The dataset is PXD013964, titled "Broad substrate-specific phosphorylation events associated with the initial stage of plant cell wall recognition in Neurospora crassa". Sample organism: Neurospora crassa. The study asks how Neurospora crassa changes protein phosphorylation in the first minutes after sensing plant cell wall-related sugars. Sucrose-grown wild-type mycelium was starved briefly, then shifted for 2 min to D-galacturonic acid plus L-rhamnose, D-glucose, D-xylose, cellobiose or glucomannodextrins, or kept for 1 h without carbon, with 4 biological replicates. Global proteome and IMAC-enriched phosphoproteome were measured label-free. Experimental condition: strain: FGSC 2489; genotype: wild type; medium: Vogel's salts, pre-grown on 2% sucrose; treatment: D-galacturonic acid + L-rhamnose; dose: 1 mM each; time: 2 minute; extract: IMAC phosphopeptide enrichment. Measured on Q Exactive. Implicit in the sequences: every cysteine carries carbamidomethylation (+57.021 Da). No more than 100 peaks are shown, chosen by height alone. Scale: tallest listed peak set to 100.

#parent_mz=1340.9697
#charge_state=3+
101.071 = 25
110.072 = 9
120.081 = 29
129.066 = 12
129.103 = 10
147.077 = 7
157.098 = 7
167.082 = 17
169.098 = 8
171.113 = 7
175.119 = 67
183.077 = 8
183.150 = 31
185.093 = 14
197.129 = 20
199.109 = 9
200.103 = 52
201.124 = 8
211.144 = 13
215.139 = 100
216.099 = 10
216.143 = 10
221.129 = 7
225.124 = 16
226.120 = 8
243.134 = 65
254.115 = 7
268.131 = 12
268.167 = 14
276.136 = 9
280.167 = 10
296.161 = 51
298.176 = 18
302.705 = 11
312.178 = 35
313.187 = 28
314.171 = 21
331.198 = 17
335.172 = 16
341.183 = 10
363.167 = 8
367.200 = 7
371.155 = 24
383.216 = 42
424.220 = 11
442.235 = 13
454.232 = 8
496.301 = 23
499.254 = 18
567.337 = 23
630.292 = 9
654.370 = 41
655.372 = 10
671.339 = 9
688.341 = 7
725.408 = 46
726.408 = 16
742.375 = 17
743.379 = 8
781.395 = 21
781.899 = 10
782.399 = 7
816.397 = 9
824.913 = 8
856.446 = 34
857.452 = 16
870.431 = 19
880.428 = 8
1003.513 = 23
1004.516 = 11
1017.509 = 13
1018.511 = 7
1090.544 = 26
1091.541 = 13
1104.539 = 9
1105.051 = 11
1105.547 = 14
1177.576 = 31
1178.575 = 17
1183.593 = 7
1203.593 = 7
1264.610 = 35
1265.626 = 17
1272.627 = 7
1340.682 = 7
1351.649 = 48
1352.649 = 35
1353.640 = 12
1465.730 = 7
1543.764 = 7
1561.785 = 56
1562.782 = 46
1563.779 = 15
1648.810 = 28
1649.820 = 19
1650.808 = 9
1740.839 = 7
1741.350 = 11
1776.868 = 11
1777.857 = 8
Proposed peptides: unidentified
Measured neutral mass: 4019.887 Da